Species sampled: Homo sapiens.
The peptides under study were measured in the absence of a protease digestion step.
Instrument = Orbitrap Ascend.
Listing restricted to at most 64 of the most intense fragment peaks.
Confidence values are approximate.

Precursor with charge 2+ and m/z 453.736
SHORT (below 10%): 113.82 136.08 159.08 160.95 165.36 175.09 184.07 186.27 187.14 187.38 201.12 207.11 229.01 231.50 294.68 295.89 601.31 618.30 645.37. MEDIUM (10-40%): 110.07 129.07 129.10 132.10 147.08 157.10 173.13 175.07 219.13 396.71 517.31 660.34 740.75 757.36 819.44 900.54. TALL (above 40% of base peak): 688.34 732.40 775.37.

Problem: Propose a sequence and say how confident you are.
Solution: SSSQRAASL [secure, 99%]

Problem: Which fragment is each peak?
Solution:
m/z 132.10: y1
m/z 147.08: a2
m/z 159.08: AS internal
m/z 175.07: b2
m/z 201.12: y2-18
m/z 219.13: y2
m/z 517.31: y5
m/z 645.37: y6
m/z 660.34: a7
m/z 688.34: b7
m/z 732.40: y7
m/z 757.36: b8-18
m/z 775.37: b8
m/z 819.44: y8